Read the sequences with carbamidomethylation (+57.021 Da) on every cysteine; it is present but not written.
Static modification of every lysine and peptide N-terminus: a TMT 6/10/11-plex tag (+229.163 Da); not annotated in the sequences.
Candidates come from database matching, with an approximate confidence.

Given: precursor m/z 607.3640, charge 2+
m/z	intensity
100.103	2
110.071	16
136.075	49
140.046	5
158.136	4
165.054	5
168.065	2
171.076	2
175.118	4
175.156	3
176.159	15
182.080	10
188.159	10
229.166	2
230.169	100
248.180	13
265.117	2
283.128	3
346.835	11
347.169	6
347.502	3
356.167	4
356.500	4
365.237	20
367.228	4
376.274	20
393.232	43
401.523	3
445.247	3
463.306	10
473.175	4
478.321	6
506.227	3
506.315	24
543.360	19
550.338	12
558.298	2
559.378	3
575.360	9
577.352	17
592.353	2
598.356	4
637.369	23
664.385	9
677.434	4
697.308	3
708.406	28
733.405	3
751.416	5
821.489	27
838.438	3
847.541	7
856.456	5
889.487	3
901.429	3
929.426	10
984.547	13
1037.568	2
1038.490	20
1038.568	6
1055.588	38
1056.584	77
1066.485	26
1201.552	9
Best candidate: YLASSSK, 0.99
Modified residues: only the fixed ones | Elemental formula: C49[13C]8H94N10[15N]2O16 | Calculated mass: 1212.7120 Da | Precursor error: +1.2 ppm | Explained intensity: 50% | Bond coverage: 6 of 6 | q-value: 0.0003 | Taxon: Nematostella vectensis | Order not shown by the fragments: none
Annotated peaks:
100.103	2	?
110.071	16	?
136.075	49	immonium Y
140.046	5	?
158.136	4	?
165.054	5	?
168.065	2	?
171.076	2	?
175.118	4	?
175.156	3	?
176.159	15	?
182.080	10	?
188.159	10	?
229.166	2	?
230.169	100	tag ion
248.180	13	?
265.117	2	?
283.128	3	?
346.835	11	?
347.169	6	?
347.502	3	?
356.167	4	?
356.500	4	?
365.237	20	a1
367.228	4	?
376.274	20	y1
393.232	43	b1
401.523	3	?
445.247	3	?
463.306	10	y2
473.175	4	?
478.321	6	a2
506.227	3	?
506.315	24	b2
543.360	19	?
550.338	12	y3
558.298	2	?
559.378	3	?
575.360	9	?
577.352	17	b3
592.353	2	?
598.356	4	precursor-H2O²⁺
637.369	23	y4
664.385	9	b4
677.434	4	?
697.308	3	?
708.406	28	y5
733.405	3	b5-H2O
751.416	5	b5
821.489	27	y6
838.438	3	?
847.541	7	?
856.456	5	?
889.487	3	?
901.429	3	?
929.426	10	?
984.547	13	?
1037.568	2	?
1038.490	20	?
1038.568	6	?
1055.588	38	?
1056.584	77	?
1066.485	26	?
1201.552	9	?

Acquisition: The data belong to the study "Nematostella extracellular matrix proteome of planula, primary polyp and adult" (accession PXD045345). Sample species: Nematostella vectensis. Proteolytic enzyme: trypsin. Mass spectrometer used: Q Exactive.